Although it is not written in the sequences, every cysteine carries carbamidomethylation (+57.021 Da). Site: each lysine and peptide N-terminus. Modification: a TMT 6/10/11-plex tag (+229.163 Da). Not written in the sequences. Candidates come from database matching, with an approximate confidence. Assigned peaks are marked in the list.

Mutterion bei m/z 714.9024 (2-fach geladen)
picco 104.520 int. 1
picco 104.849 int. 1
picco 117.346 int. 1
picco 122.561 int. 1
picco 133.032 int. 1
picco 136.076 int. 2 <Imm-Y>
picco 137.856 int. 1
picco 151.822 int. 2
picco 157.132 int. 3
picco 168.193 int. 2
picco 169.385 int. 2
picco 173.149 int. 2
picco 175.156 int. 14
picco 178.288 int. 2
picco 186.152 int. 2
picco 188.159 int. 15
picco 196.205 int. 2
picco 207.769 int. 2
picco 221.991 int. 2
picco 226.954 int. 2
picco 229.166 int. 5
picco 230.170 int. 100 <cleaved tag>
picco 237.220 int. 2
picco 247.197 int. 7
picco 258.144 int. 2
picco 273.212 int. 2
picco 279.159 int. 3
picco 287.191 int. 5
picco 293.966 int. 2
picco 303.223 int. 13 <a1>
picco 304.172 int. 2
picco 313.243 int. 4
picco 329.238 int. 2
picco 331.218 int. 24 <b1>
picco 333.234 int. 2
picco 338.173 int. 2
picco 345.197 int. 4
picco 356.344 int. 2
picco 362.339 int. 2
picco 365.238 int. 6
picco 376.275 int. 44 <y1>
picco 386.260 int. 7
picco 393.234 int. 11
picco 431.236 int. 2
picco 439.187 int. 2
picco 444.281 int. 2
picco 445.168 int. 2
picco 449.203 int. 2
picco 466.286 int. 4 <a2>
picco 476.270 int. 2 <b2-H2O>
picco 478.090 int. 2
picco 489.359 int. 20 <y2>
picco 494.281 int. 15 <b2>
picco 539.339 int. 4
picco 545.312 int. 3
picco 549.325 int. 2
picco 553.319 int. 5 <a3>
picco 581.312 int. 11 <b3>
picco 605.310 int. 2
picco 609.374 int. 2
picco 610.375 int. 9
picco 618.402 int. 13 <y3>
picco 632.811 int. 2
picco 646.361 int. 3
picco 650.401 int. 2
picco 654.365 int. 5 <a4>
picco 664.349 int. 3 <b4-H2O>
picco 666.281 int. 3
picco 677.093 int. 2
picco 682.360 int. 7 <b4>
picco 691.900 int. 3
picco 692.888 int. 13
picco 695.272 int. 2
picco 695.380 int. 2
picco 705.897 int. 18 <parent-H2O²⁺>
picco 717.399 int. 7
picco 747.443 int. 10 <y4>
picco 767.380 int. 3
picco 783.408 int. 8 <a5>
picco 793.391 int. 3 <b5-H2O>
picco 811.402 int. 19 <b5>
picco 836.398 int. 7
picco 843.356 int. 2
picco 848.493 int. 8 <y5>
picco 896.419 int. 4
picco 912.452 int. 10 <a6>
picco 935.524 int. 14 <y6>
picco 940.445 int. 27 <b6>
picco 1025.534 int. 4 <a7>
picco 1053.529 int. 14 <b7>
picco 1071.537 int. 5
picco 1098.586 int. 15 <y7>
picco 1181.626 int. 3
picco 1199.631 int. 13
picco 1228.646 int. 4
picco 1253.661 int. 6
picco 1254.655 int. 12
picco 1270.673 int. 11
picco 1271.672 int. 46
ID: TYSTEELK
Probability correct: 99%
Modifications: only the fixed ones
Theoretical neutral mass: 1427.7914 Da
Share of listed intensity explained: 56%
Backbone bonds with an ion: 7 of 7
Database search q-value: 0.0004
Source protein: E3 ubiquitin-protein ligase RNF213 (Rnf213, E9Q555)
Residues: 1542-1549
Measured neutral mass: 1427.790 Da
Residues the ladder does not order: none

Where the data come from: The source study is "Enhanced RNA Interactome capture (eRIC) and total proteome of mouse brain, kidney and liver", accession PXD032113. The sample derives from Mus musculus. The sample was digested using trypsin. Mass spectrometer used: Orbitrap Fusion Lumos.